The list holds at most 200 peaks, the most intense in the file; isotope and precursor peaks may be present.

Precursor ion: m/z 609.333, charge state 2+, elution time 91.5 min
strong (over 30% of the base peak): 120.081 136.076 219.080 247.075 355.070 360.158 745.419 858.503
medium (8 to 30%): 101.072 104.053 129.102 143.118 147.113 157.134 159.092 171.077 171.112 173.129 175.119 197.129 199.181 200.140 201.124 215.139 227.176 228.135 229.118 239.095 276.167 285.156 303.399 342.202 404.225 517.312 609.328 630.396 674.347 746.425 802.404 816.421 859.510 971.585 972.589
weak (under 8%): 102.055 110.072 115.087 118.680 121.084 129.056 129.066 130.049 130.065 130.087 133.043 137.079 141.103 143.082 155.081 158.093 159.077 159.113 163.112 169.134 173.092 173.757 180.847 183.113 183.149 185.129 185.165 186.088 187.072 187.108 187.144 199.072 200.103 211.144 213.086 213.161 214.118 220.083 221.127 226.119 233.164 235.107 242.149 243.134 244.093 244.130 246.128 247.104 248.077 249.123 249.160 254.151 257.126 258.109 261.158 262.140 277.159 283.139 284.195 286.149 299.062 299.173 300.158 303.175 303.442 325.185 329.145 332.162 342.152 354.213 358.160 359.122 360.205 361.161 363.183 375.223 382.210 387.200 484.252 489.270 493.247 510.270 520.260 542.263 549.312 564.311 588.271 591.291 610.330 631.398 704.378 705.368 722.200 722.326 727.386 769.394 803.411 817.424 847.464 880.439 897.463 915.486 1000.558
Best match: DMLIDILTQR (99%)
Formula: C52H92N14O17S
Calculated monoisotopic mass: 1216.6486 Da
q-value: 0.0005
Precursor neutral mass: 1216.651 Da
Residues the ladder does not order: D1-M2
Fragment annotation:
- y1, 175.119
- y2, 303.175
- y3, 404.225
- y4, 517.312
- y5, 630.396
- y6, 745.419
- y7, 858.503
- y8, 971.585
- b2, 247.075
- b3, 360.158
- b5, 588.271
- b8, 915.486
- y1-NH3, 158.093
- y2-NH3, 286.149
- y3-NH3, 387.200
- b3-H2O, 342.152
- a2, 219.080
- a3, 332.162
- precursor 2+, 609.328
- int LID, 342.202
- immonium Q, 101.072
- immonium M, 104.053
- a2 13C, 220.083
- b2 13C, 248.077
- b3 13C, 361.161
- y5 13C, 631.398
- y6 13C, 746.425
- y7 13C, 859.510
- y8 13C, 972.589

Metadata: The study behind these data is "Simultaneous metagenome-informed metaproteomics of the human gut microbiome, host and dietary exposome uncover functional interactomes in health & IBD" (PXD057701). Species in the dataset: Homo sapiens and Mus musculus. The peptides result from digestion with trypsin. MS/MS fragmentation: HCD.